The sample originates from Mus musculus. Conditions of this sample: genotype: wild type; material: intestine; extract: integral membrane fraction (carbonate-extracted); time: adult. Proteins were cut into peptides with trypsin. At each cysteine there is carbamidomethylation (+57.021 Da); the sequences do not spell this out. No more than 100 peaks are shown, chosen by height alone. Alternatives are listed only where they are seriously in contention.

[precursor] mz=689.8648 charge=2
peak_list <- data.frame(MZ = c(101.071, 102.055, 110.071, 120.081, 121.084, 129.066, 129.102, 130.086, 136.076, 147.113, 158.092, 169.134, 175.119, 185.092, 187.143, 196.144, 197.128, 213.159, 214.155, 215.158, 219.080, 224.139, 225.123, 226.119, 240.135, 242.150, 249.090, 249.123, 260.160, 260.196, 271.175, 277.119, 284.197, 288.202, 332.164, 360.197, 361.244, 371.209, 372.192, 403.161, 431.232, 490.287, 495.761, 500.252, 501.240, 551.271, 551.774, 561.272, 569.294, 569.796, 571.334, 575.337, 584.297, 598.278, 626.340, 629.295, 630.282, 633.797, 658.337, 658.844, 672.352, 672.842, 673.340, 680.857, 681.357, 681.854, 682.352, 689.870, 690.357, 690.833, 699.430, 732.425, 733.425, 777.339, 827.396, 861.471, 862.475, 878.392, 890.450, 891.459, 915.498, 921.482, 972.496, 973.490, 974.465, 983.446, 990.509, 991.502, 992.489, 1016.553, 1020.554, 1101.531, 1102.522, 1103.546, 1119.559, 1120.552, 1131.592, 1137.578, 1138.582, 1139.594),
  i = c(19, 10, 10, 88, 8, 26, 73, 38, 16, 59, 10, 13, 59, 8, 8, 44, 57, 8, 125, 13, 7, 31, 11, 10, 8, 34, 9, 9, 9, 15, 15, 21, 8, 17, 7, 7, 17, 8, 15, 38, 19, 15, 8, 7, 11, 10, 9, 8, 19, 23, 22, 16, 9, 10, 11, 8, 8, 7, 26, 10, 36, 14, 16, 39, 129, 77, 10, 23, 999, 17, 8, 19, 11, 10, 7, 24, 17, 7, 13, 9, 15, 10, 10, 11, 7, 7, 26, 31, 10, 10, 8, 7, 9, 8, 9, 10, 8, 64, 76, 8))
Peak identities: 101.071: a(1)+ | 102.055: imm(E) | 120.081: imm(F) | 121.084: imm(F) 13C | 129.102: y(1)-H2O+ | 130.086: y(1)-NH3+ | 147.113: y(1)+ | 214.155: a(2)+ | 215.158: a(2)+ 13C | 224.139: b(2)-H2O+ | 225.123: b(2)-NH3+ | 242.150: b(2)+ | 249.123: internal FE-CO | 260.196: y(2)+ | 277.119: internal FE | 361.244: y(3)+ | 371.209: b(3)-H2O+ | 372.192: b(3)-NH3+ | 431.232: y(7)++ | 490.287: y(4)+ | 495.761: y(8)++ | 500.252: b(4)-H2O+ | 569.294: y(9)++ | 569.796: y(9)++ 13C | 629.295: b(5)-H2O+ | 630.282: b(5)-NH3+ | 680.857: p-H2O++ | 681.357: p-NH3++ | 681.854: p-NH3++ 13C | 682.352: p-NH3++ 13C2 | 732.425: y(6)+ | 733.425: y(6)+ 13C | 861.471: y(7)+ | 862.475: y(7)+ 13C | 972.496: y(8)-H2O+ | 973.490: y(8)-NH3+ | 990.509: y(8)+ | 1101.531: b(9)-H2O+ | 1119.559: y(9)-H2O+ | 1120.552: y(9)-NH3+ | 1137.578: y(9)+ | 1138.582: y(9)+ 13C | 1139.594: y(9)+ 13C2
Interpretation: QIFEENKETLK
Certainty: almost certain
Mods: none
Chemical formula: C61H99N15O21
Calculated mass: 1377.7140 Da
Precursor error: +0.8 ppm
Intensity explained: 41%
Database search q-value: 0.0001
Source protein: Transmembrane protein 208 (Tmem208, Q9CR96)
Position in protein: 14-24
Organism: Mus musculus
Measured neutral mass: 1377.715 Da